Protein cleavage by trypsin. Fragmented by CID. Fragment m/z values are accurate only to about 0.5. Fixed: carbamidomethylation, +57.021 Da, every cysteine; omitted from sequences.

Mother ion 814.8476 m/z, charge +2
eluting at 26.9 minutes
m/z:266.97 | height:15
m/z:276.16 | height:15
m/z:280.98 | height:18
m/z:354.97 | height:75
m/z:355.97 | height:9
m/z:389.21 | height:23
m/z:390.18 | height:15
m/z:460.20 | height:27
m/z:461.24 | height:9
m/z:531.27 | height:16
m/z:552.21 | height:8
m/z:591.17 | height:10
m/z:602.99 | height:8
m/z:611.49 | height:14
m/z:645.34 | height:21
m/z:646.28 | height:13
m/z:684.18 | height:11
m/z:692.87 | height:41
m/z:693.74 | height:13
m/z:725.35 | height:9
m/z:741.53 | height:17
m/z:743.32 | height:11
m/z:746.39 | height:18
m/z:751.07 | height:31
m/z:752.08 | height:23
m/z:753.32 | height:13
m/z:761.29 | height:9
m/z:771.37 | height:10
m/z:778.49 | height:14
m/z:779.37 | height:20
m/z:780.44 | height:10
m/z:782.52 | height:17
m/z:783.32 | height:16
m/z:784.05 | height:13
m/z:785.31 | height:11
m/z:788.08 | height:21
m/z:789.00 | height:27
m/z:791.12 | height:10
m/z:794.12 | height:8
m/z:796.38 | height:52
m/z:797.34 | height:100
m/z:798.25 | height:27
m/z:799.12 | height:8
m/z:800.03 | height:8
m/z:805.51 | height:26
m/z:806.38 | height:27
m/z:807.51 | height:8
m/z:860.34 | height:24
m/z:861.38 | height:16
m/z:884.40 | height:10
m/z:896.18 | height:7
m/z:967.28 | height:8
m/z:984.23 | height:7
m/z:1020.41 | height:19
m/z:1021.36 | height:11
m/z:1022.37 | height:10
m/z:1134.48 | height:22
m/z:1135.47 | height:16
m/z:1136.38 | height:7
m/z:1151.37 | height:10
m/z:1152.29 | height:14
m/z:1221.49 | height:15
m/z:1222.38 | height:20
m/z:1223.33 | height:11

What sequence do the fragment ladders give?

Neutral mass 1627.681 Da (precursor m/z 814.8476, 2+).

Starting from water plus a proton (19.018), the y series reads from the C-terminus:
y2 276.16: +257.14 = possibly A + W, or C(+57.02) + P, or E + K/Q, or R + T (order not shown)
y3 389.21: +113.05 = L/I
y4 460.20: +70.99 = A
y5 531.27: +71.07 = A
y6 645.34: +114.07 = N
y7 746.39: +101.05 = T
y8 860.34: +113.95 = N
y9 1020.41: +160.07 = C(+57.02)
y10 1134.48: +114.07 = N
y11 1221.49: +87.01 = S
Intact peptide (MH+) less the final y ion: 407.20 = a gap, not read here

These singly charged ions give only part of the sequence: {407.20}SNCNTNAAL{257.14}. I and L are not distinguished.

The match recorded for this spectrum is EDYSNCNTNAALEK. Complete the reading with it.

- EDY: calculated 407.133, observed 407.20
- EK: calculated 257.138, observed 257.14
Its calculated mass is 1627.678 Da, and the precursor gives 1627.681.

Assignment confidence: high
Fragment ions: 276.16 -> y2, 389.21 -> y3, 460.20 -> y4, 461.24 -> y4 M+1, 531.27 -> y5, 591.17 -> b5-H2O, 611.49 -> y11^2, 645.34 -> y6, 692.87 -> y12^2, 746.39 -> y7, 860.34 -> y8, 861.38 -> y8 M+1, 967.28 -> b8-NH3, 984.23 -> b8, 1020.41 -> y9, 1021.36 -> y9 M+1, 1134.48 -> y10, 1135.47 -> y10 M+1, 1151.37 -> b10-H2O, 1152.29 -> b10-NH3, 1221.49 -> y11, 1222.38 -> b11-H2O, 1223.33 -> b11-H2O M+1